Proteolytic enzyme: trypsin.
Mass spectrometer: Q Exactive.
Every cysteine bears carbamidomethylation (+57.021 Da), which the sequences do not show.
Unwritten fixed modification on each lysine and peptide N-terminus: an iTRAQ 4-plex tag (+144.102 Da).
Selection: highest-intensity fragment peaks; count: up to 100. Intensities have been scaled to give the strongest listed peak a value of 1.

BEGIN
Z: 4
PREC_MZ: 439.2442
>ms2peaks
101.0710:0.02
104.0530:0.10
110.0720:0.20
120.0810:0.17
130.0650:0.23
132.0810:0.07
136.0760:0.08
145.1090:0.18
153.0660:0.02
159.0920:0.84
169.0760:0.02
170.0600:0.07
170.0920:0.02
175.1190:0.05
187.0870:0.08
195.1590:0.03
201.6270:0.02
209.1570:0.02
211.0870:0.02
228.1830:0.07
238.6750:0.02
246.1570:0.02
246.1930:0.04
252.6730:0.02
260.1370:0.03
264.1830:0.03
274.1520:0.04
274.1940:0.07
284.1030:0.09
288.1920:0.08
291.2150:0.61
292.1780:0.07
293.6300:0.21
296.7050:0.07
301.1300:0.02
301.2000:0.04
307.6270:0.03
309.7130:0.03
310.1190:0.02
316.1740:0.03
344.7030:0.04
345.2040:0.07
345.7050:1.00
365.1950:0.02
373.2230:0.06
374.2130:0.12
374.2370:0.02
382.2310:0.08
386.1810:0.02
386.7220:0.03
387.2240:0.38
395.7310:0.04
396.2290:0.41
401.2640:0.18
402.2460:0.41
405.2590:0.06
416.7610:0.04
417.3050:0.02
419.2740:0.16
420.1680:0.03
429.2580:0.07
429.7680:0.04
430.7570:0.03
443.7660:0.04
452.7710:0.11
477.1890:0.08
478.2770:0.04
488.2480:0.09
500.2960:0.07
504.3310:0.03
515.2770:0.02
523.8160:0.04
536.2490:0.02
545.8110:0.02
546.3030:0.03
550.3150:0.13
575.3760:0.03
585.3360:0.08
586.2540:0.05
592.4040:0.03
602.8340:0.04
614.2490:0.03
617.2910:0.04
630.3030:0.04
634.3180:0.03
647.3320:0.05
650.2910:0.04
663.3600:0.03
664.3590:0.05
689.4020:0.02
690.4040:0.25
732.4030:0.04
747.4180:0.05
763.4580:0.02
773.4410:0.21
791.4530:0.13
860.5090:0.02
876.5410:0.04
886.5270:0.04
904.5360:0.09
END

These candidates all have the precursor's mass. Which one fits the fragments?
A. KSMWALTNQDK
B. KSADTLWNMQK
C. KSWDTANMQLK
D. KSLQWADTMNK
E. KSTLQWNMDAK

KSADTLWNMQK, candidate B.

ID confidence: 99%
Marked peaks:
101.0710  Q immonium
104.0530  M immonium
145.1090  cleaved tag
159.0920  W immonium
201.6270  y2-NH3²⁺
209.1570  b1²⁺
252.6730  b2²⁺
288.1920  b3²⁺
291.2150  y1
301.1300  internal WN
345.7050  b4²⁺
387.2240  b5-H2O²⁺
396.2290  b5²⁺
401.2640  y2-H2O
402.2460  y2-NH3
417.3050  b1
419.2740  y2
443.7660  b6-H2O²⁺
452.7710  b6²⁺
545.8110  b7²⁺
550.3150  y3
575.3760  b3
602.8340  b8²⁺
647.3320  y4-NH3
664.3590  y4
690.4040  b4
763.4580  a5
773.4410  b5-H2O
791.4530  b5
876.5410  a6
886.5270  b6-H2O
904.5360  b6